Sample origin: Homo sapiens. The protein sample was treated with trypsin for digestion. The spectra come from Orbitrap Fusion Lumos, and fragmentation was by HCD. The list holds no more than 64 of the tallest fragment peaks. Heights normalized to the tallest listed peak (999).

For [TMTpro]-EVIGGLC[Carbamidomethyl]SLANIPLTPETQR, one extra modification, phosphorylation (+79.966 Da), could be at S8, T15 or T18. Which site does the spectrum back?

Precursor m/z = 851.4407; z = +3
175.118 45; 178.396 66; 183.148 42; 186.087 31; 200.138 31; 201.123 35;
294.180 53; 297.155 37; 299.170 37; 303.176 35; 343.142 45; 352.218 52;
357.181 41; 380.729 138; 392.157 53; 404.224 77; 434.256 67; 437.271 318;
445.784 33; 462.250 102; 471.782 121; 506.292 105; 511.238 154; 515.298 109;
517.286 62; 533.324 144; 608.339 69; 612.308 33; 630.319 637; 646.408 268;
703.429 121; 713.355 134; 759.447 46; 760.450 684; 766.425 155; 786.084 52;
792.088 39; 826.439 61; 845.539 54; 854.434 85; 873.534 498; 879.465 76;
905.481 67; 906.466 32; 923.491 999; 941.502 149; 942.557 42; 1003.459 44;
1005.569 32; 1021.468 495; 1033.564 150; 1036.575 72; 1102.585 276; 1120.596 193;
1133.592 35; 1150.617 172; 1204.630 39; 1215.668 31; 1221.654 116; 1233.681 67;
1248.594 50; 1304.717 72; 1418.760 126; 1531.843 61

The signal assigned to y3 at 404.224 and y5 at 630.319 is compatible with T15 and not with T18. Evidence: y8²⁺ at 511.238, y8 at 1021.468 and b8 at 1120.596. Fits T15. Does not fit S8. Position of the modification: T15. Written out: [TMTpro]-EVIGGLC[Carbamidomethyl]SLANIPLT[Phospho]PETQR.

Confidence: 99%
Peak identities: 175.12: y1, 186.09: int(AN), 201.12: int(SL), 299.17: int(LAN), 303.18: y2, 357.18: y6-H3PO4²⁺, 392.16: int(PLT[Phospho]), 404.22: y3, 434.26: b1, 462.25: y8-H3PO4²⁺, 511.24: y8²⁺, 533.32: b2, 612.31: y5-H2O, 630.32: y5, 646.41: b3, 703.43: b4, 713.36: y6-H3PO4, 760.45: b5, 826.44: y7-H3PO4, 845.54: a6, 873.53: b6, 923.49: y8-H3PO4, 1003.46: y8-H2O, 1005.57: a7, 1021.47: y8, 1033.56: b7, 1036.58: y9-H3PO4, 1102.59: b8-H2O, 1120.60: b8, 1150.62: y10-H3PO4, 1215.67: b9-H2O, 1221.65: y11-H3PO4, 1233.68: b9, 1248.59: y10, 1304.72: b10, 1418.76: b11, 1531.84: b12